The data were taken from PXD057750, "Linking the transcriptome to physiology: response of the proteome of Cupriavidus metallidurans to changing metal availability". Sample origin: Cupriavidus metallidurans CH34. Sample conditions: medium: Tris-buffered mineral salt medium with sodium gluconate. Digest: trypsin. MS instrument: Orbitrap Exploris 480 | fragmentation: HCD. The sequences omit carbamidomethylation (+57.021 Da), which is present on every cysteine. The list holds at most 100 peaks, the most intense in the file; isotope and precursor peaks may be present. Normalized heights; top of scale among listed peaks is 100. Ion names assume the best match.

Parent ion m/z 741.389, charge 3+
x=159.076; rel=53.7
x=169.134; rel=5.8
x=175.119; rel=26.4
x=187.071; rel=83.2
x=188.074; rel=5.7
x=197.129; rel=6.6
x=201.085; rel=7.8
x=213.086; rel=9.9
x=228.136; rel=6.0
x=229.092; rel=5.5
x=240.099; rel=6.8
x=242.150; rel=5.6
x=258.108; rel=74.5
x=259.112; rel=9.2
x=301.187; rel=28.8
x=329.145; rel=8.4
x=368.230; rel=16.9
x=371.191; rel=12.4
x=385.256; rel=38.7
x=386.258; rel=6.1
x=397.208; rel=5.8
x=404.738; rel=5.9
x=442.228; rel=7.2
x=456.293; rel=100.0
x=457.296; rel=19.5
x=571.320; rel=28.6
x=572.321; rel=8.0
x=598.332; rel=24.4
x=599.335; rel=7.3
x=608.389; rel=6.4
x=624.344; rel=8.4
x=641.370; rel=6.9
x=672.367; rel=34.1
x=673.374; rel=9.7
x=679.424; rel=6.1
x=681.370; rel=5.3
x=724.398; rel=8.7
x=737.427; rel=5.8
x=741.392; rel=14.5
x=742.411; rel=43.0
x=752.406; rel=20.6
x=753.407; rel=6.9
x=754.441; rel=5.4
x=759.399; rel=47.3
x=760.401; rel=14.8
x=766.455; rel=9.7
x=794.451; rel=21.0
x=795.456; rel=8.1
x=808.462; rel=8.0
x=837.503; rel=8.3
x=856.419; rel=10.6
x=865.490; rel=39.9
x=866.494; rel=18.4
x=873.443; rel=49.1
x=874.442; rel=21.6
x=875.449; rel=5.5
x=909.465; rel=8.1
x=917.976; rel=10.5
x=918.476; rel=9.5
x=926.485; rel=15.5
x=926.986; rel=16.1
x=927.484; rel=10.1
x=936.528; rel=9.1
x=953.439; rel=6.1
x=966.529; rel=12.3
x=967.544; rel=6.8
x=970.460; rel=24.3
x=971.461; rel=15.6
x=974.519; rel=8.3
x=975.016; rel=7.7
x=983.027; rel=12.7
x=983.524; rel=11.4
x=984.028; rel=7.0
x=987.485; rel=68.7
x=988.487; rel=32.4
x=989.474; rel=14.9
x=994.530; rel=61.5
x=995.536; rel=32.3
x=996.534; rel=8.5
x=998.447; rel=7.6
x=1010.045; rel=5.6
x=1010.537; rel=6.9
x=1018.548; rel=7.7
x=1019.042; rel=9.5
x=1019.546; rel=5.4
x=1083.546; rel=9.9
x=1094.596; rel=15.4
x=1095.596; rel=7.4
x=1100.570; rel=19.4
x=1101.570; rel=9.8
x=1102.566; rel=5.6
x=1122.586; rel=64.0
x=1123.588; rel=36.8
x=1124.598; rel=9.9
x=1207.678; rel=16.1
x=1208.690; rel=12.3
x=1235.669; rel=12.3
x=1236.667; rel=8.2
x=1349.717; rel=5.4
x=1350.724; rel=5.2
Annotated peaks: 456.293 y4, 187.071 b2, 258.108 b3, 987.485 y9, 1122.586 b11, 994.530 b10, 159.076 a2, 873.443 y8, 759.399 y7, 865.490 b9, 385.256 y3, 1123.588 b11 isotope, 672.367 y6, 988.487 y9 isotope, 995.536 b10 isotope, 571.320 y5, 175.119 y1, 598.332 b6, 970.460 y9-17, 874.442 y8 isotope, 794.451 b8, 457.296 y4 isotope, 1100.570 y10, 866.494 b9 isotope, 368.230 y3-17, 926.986 y17(2+) isotope, 1207.678 a12, 971.461 y9-17 isotope, 926.485 y17(2+), 1094.596 a11, 760.401 y7 isotope, 741.392 parent(3+), 983.027 y18(2+), 371.191 b4, 1208.690 a12 isotope, 1235.669 b12, 983.524 y18(2+) isotope, 856.419 y8-17, 917.976 y17-17(2+), 927.484 y17(2+) 2nd isotope, 1083.546 y10-17, 1124.598 b11 2nd isotope, 1101.570 y10 isotope, 766.455 a8, 673.374 y6 isotope, 1019.042 y19(2+) isotope, 918.476 y17-17(2+) isotope, 259.112 b3 isotope, 996.534 b10 2nd isotope, 329.145 internal-AEQ, 974.519 y18-17(2+), 1236.667 b12 isotope, 795.456 b8 isotope, 572.321 y5 isotope, 1018.548 y19(2+), 975.016 y18-17(2+) isotope, 1095.596 a11 isotope, 599.335 b6 isotope, 442.228 b5, 984.028 y18(2+) 2nd isotope, 240.099 b3-18, 197.129 internal-PV, 386.258 y3 isotope, 228.136 internal-LN, 397.208 internal-PVAE, 169.134 internal-PV-28, 188.074 b2 isotope, 242.150 internal-QL, 1102.566 y10 2nd isotope, 229.092 internal-NN, 875.449 y8 2nd isotope, 1349.717 b13, 1019.546 y19(2+) 2nd isotope, 1350.724 b13 isotope
Rank 1: DAALARPVAEQLNNSTDAPIR
Confidence: 99%
Not ruled out: none close
PTMs: none | Formula: C93H156N30O33 | Cleavages seen: 17 of 20 | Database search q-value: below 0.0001 | From protein: NADH-quinone oxidoreductase (nuoG, Q1LPV7) | Residues: 647-667 | Protein's organism: Cupriavidus metallidurans | Precursor neutral mass: 2221.145 Da | Order not fixed by the main ion series: D1-A2, P7-V8, P19-I20